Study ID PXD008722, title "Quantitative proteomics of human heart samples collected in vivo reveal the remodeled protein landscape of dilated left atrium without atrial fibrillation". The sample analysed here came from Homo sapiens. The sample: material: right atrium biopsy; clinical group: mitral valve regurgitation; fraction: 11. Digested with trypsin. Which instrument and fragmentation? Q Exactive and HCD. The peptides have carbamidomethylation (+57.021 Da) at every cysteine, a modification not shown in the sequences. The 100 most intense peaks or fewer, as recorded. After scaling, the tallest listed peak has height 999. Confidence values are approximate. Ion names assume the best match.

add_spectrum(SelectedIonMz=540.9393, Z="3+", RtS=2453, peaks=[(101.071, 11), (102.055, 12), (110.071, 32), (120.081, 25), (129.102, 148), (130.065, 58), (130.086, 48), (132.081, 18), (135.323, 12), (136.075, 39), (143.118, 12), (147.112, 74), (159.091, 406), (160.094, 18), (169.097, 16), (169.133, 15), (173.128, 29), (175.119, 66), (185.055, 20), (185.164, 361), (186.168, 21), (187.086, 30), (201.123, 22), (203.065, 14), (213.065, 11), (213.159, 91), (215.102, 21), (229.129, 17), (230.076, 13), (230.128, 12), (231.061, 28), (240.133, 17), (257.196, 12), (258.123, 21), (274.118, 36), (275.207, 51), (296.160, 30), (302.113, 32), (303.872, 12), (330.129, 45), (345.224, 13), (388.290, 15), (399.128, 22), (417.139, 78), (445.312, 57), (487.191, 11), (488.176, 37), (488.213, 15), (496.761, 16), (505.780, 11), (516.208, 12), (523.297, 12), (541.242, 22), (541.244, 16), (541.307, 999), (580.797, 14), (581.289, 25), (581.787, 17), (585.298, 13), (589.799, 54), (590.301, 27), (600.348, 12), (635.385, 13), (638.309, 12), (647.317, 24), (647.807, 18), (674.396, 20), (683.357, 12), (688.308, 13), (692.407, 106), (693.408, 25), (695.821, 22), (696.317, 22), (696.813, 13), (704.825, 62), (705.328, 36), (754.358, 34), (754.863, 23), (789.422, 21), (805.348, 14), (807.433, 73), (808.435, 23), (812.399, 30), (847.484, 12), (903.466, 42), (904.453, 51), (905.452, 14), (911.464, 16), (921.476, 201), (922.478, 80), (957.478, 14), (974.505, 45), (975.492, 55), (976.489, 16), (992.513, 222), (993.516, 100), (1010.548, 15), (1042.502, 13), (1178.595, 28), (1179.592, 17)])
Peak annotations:
mz,ion
147.11,y1 +K
275.21,y2 +K
388.29,y3 +L
445.31,y4 +G
635.39,y5 +W[+3.9949]
692.41,y6 +G
807.43,y7 +D
921.48,y8 +N
992.51,y9 +A
496.76,y9 2+
1178.60,y10 +W
589.80,y10 2+
647.32,y11 2+ +D
704.83,y12 2+ +D
754.36,y13 2+ +V
213.16,b2 +IV
129.10,y1-H2O
130.09,y1-NH3
257.20,y2-H2O
789.42,y7-H2O
903.47,y8-H2O
904.45,y8-NH3
974.51,y9-H2O
975.49,y9-NH3
580.80,y10-H2O 2+
581.29,y10-NH3 2+
638.31,y11-H2O 2+
695.82,y12-H2O 2+
696.32,y12-NH3 2+
185.16,a2
203.07,internal-DD-CO
215.10,internal-VD
230.08,internal-ND
230.13,internal-WA-CO
231.06,internal-DD
258.12,internal-WA
274.12,internal-DW-CO
302.11,internal-DW
330.13,internal-VDD
417.14,internal-DDW
487.19,internal-DWAN
488.18,internal-DDWA
516.21,internal-VDDW
159.09,imm W
160.09,imm W 13C
186.17,a2 13C
581.79,y10-NH3 2+ 13C
590.30,y10 2+ 13C
693.41,y6 13C
696.81,y12-NH3 2+ 13C
705.33,y12 2+ 13C
754.86,y13 2+ 13C
808.44,y7 13C
905.45,y8-NH3 13C
922.48,y8 13C
976.49,y9-NH3 13C
993.52,y9 13C
1179.59,y10 13C
Rank 1: IVDDWANDGW[+3.9949]GLKK
Est. probability: 90%
PTMs: oxidation to kynurenine on W10
Chemical formula: C73H109N19O23
Mass error: +1.0 ppm
Matched intensity: 64%
Cleavages seen: 13 of 13
Protein: Calnexin (CANX, P27824)
Residues: 446-459
Order not shown by the fragments: none